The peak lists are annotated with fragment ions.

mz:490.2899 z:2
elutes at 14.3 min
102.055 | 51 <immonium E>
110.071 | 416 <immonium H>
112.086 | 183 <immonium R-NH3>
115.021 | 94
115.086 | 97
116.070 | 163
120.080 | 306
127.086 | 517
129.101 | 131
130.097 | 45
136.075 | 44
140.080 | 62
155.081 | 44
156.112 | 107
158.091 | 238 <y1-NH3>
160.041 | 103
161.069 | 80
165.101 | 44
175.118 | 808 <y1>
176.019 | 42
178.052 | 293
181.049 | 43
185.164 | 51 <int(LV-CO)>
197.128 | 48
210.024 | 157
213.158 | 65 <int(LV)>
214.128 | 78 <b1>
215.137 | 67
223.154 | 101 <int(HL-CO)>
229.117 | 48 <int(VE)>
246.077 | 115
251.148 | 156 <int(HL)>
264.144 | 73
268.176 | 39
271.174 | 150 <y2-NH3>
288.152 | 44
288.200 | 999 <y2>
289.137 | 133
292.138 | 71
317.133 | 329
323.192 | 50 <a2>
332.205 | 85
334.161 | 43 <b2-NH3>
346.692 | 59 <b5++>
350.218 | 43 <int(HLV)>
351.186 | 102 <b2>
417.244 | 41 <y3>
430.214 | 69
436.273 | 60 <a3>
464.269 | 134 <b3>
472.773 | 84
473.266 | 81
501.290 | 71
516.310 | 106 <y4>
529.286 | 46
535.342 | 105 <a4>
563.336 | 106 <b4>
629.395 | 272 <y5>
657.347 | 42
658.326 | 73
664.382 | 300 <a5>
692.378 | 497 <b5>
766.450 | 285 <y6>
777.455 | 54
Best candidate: [Carbamidomethyl]-RHLVEIR - 90%
Mods: carbamidomethylation on the N-terminus | Molecular formula: C42H74N16O11 | Monoisotopic mass: 978.5723 Da | Bond coverage: 6 of 6 | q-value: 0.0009 | Species: Streptomyces coelicolor

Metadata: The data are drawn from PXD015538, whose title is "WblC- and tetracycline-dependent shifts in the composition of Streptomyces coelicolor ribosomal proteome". Sample organism: Streptomyces coelicolor A3(2). The study tests whether the antibiotic-responsive transcription factor WblC (WhiB7) changes the protein composition of ribosomes during tetracycline stress in Streptomyces coelicolor. 70S ribosome fractions from untreated wild type, tetracycline-treated wild type and tetracycline-treated ΔwblC cells were compared by label-free quantitative proteomics. Sample conditions: strain: A3(2); material: 70S ribosome fraction; genotype: wild type; treatment: untreated. Protease for the digest: trypsin. MS instrument: Q Exactive | fragmentation: HCD.